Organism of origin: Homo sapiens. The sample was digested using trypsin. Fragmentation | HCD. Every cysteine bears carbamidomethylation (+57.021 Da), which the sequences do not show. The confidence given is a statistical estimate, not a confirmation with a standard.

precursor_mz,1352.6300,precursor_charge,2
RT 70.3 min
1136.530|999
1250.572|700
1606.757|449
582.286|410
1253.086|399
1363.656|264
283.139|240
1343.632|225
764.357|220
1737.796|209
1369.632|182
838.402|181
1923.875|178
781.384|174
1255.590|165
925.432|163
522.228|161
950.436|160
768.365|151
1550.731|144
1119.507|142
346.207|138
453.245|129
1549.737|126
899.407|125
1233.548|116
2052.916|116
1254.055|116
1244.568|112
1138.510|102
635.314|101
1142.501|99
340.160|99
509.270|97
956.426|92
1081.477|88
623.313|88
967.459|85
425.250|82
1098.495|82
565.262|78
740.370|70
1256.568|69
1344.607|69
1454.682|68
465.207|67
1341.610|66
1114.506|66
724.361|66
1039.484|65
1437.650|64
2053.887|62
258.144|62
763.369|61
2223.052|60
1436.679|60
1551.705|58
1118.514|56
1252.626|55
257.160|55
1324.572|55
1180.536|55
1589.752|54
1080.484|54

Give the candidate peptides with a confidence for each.
QAPGQGLEWMGWINPNSGGTNYAQK (99%)

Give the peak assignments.
346.207 -> y3+; 509.270 -> y4+; 623.313 -> y5+; 724.361 -> y6+; 838.402 -> y8+; 925.432 -> y9+; 1039.484 -> y10+; 1136.530 -> y11+; 1250.572 -> y12+; 1363.656 -> y13+; 1549.737 -> y14+; 1606.757 -> y15+; 1737.796 -> y16+; 2052.916 -> y18+; 1253.086 -> y23++; 781.384 -> b8+; 967.459 -> b9+; 1098.495 -> b10+; 1341.610 -> b12+; 1454.682 -> b13+; 1923.875 -> b18+; 257.160 -> y2-H2O+; 258.144 -> y2-NH3+; 1118.514 -> y11-H2O+; 1119.507 -> y11-NH3+; 1233.548 -> y12-NH3+; 1244.568 -> y23-NH3++; 465.207 -> b5-NH3+; 522.228 -> b6-NH3+; 635.314 -> b7-NH3+; 763.369 -> b8-H2O+; 764.357 -> b8-NH3+; 950.436 -> b9-NH3+; 1080.484 -> b10-H2O+; 1081.477 -> b10-NH3+; 1324.572 -> b12-NH3+; 1436.679 -> b13-H2O+; 1437.650 -> b13-NH3+; 1551.705 -> b14-NH3+; 1343.632 -> precursor-H2O++; 283.139 -> internal PGQ; 340.160 -> internal PGQG; 453.245 -> internal PGQGL; 582.286 -> internal PGQGLE; 1550.731 -> y14+ iso1

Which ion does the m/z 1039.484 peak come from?
You are looking at y10+ at m/z 1039.484, which corresponds to the last 10 residues (NSGGTNYAQK), charge 1+.

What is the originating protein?
Immunoglobulin heavy variable 1-2 (IGHV1-2, P23083), residues 58 to 82.